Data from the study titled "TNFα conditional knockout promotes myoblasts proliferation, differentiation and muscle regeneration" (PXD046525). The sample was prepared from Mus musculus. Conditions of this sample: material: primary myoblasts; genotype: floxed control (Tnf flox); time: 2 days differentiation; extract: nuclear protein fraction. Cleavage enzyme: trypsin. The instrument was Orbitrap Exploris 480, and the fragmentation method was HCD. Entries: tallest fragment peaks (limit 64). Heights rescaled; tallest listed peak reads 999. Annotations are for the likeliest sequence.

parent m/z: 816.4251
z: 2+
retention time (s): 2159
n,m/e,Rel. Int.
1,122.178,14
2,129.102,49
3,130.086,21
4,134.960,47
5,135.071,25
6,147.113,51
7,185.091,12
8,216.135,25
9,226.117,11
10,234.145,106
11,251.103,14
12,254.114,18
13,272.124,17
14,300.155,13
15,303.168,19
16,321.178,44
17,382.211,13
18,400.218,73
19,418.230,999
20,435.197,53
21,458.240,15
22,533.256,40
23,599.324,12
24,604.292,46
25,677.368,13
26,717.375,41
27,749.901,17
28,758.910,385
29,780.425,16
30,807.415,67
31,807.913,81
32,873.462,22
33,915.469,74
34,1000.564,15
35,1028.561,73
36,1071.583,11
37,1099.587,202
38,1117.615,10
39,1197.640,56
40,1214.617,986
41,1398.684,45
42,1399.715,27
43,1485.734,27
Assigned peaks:
* 147.113 = y1 +K
* 234.145 = y2 +S
* 321.178 = y3 +S
* 418.230 = y4 +P
* 533.256 = y5 +D
* 604.292 = y6 +A
* 717.375 = y7 +I
* 873.462 = y9 +GV
* 1197.640 = y12 +PQV
* 599.324 = y12++
* 677.368 = y13++ +R
* 758.910 = y14++ +Y
* 435.197 = b3 +DYR
* 915.469 = b8
* 458.240 = b8++
* 1028.561 = b9 +I
* 1099.587 = b10 +A
* 1214.617 = b11 +D
* 1398.684 = b13 +PS
* 1485.734 = b14 +S
* 129.102 = y1-H2O
* 130.086 = y1-NH3
* 216.135 = y2-H2O
* 303.168 = y3-H2O
* 400.218 = y4-H2O
* 749.901 = y14-H2O++
* 251.103 = a2
* 807.415 = p-H2O++
* 807.913 = p-NH3++
* 185.091 = PS internal
* 226.117 = PQ internal
* 254.114 = PSS-H2O internal
* 272.124 = PSS internal
* 300.155 = IAD internal
* 382.211 = PQVG internal
Leading candidate: DYRPQVGVIADPSSK
Estimated probability: 0.99
Precursor error: +2.5 ppm
Matched intensity: 96%
Bonds covered: 11 of 14
Source protein: Collagen alpha-1(XII) chain (Col12a1, Q60847)
Protein positions: 2605-2619
Organism: Mus musculus
Residues the ladder does not order: P4-V6, G7-V8